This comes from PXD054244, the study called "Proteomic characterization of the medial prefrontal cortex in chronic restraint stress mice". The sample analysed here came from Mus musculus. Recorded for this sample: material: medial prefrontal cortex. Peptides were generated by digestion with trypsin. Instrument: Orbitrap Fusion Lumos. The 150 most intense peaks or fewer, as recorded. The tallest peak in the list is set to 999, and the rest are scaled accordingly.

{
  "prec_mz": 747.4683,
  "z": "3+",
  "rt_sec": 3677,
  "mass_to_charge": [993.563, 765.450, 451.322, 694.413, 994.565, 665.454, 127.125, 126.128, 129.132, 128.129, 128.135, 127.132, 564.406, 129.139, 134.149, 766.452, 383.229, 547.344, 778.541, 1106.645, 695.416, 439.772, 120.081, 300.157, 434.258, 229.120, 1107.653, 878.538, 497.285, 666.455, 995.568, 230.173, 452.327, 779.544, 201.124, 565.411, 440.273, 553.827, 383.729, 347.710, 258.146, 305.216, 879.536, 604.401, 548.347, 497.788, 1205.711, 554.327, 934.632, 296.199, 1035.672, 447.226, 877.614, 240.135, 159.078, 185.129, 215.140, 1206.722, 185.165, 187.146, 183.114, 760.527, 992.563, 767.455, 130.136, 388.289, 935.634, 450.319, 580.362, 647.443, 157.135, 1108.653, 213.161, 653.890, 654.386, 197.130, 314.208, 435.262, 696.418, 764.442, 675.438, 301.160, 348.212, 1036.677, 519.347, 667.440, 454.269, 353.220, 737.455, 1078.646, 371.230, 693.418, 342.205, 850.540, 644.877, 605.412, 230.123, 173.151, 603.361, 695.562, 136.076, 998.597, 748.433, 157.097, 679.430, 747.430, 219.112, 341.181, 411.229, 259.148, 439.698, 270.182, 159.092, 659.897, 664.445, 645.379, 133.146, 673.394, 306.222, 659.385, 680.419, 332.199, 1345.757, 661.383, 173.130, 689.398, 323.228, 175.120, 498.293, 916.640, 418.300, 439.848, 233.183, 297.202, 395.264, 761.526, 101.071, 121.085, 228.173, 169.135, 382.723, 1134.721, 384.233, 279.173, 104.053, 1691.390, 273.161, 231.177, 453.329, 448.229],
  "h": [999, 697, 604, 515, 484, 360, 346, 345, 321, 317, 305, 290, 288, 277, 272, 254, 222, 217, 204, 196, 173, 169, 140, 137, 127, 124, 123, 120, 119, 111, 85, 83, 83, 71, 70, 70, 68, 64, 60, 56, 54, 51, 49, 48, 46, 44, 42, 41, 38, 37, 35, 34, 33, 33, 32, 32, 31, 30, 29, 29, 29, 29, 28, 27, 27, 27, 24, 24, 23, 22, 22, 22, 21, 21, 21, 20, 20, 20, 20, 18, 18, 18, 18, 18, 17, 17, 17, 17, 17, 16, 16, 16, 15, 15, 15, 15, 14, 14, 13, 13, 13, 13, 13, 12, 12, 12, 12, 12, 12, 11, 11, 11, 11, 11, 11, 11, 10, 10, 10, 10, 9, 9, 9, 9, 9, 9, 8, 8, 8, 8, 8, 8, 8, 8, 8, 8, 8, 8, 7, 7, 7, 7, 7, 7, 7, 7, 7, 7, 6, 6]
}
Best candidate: (tmtpro)-ELFALDLVTGVLTIK(tmtpro)
Confidence: 0.99
Alternatives: -
Calculated mass: 2239.3689 Da; Mass error: +6.3 ppm; Matched intensity: 86%; From protein: Protocadherin gamma-C3 (Pcdhgc3, Q91XX1); Residues: 293-307; Organism: Mus musculus
Marked peaks: 451.322 -> y1, 564.406 -> y2, 665.454 -> y3, 778.541 -> y4, 877.614 -> y5, 934.632 -> y6, 1035.672 -> y7, 434.258 -> b1, 547.344 -> b2, 694.413 -> b3, 765.450 -> b4, 878.538 -> b5, 993.563 -> b6, 1106.645 -> b7, 1205.711 -> b8, 647.443 -> y3-H2O, 760.527 -> y4-H2O, 519.347 -> a2, 737.455 -> a4, 850.540 -> a5, 1078.646 -> a7, 157.097 -> internal-GV, 157.135 -> internal-AL-CO, 159.078 -> internal-TG, 173.130 -> internal-VT-CO, 183.114 -> internal-VT-H2O, 185.129 -> internal-AL, 185.165 -> internal-LV-CO, 187.146 -> internal-LT-CO, 197.130 -> internal-LT-H2O, 201.124 -> internal-VT, 213.161 -> internal-LV, 215.140 -> internal-LT, 219.112 -> internal-FA, 229.120 -> internal-LD, 240.135 -> internal-VTG-H2O, 258.146 -> internal-VTG, 270.182 -> internal-GVL, 296.199 -> internal-LVT-H2O, 300.157 -> internal-ALD, 314.208 -> internal-LVT, 332.199 -> internal-LFA, 342.205 -> internal-LDL, 371.230 -> internal-LVTG, 447.226 -> internal-FALD, 120.081 -> immonium F, 305.216 -> intact tag, 126.128 -> reporter ion, 127.125 -> reporter ion, 127.132 -> reporter ion, 128.129 -> reporter ion, 128.135 -> reporter ion, 129.132 -> reporter ion, 129.139 -> reporter ion, 130.136 -> reporter ion, 133.146 -> reporter ion, 134.149 -> reporter ion, 121.085 -> immonium F+i, 230.123 -> internal-LD+i, 259.148 -> internal-VTG+i, 297.202 -> internal-LVT-H2O+i, 301.160 -> internal-ALD+i, 306.222 -> intact tag+i, 435.262 -> b1+i, 448.229 -> internal-FALD+i, 452.327 -> y1+i, 453.329 -> y1+2i, 548.347 -> b2+i, 565.411 -> y2+i, 666.455 -> y3+i, 695.416 -> b3+i, 696.418 -> b3+2i, 761.526 -> y4-H2O+i, 766.452 -> b4+i, 767.455 -> b4+2i, 779.544 -> y4+i, 879.536 -> b5+i, 935.634 -> y6+i, 994.565 -> b6+i, 995.568 -> b6+2i, 1036.677 -> y7+i, 1107.653 -> b7+i, 1108.653 -> b7+2i, 1206.722 -> b8+i